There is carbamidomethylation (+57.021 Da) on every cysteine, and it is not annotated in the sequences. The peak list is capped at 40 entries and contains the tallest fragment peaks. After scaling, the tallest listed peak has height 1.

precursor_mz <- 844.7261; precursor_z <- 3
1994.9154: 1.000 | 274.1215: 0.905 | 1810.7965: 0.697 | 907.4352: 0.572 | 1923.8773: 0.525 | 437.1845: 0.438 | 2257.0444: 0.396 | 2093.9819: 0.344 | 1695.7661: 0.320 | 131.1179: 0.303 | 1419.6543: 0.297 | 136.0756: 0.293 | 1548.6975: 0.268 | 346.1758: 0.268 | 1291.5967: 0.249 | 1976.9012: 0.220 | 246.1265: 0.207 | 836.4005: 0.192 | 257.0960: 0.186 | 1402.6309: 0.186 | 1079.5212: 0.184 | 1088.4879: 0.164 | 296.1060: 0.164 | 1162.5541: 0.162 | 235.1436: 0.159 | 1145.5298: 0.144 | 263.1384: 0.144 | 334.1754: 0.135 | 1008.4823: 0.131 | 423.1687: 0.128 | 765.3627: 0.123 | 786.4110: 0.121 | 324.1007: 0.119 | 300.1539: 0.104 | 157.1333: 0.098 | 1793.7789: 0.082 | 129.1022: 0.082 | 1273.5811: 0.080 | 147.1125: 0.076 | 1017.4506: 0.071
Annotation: nothing assigned
What it could be: not identified
Observed mass: 2531.156 Da

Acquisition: The biological source of the sample is Homo sapiens. Experimental condition: strain: Jurkat T cells with Raji B cells; material: cell lysate; extract: Strep-Tactin affinity purification of PD-1 complexes. The protease used was trypsin. Instrument for these spectra: Orbitrap Fusion Lumos. Processing: isotope clusters collapsed and converted to charge 1; other peaks left as measured.